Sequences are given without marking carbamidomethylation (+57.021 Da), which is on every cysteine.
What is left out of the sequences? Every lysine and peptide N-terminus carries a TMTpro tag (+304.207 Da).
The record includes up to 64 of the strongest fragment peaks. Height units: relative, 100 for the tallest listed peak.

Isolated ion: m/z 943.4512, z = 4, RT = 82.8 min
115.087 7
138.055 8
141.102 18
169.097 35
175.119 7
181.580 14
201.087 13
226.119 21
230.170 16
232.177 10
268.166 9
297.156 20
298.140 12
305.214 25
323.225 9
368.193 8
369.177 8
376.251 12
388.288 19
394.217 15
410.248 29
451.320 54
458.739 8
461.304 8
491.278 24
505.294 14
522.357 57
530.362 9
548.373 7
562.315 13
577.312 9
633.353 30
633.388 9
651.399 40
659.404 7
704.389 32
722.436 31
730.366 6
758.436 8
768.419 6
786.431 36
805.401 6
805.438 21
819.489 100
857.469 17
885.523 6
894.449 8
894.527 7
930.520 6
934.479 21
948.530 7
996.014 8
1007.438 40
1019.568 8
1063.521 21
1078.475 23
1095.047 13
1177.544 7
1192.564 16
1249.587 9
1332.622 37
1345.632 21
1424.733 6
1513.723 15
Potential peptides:
#1 AEGAATEEEGT(+79.97)PKES(+79.97)EPQAAAEPAEAK - 99%
Molecular formula: C135[13C]21H253N33[15N]6O63P2
Calculated monoisotopic mass: 3769.7794 Da
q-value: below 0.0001
Precursor neutral mass: 3769.776 Da
Order not shown by the fragments: T11-A20
Fragment assignments:
- 141.102: int. PA-CO
- 169.097: int. PA
- 201.087: int. AE
- 226.119: int. PQ
- 297.156: int. PQA
- 298.140: int. AEP
- 305.214: tag ion
- 368.193: int. PQAA
- 369.177: int. AAEP
- 376.251: b1
- 410.248: y5^2
- 451.320: y1
- 505.294: b2
- 522.357: y2
- 530.362: int. PK
- 562.315: b3
- 633.353: b4
- 633.388: y3-H2O
- 651.399: y3
- 659.404: int. PKE
- 704.389: b5
- 722.436: y4
- 805.438: b6
- 819.489: y5
- 930.520: y6-H2O
- 934.479: b7
- 948.530: y6
- 996.014: b14-H3PO4^2
- 1019.568: y7
- 1063.521: b8
- 1192.564: b9
- 1249.587: b10
- 1332.622: b11-H3PO4
- 1345.632: y19-H2O^2

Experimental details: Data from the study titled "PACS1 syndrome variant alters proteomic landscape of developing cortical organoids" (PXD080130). The sample comes from Homo sapiens. Conditions of this sample: material: cortical organoids. Digestion protease: trypsin. The mass spectrometer used was Orbitrap Fusion Lumos, with HCD as the fragmentation method.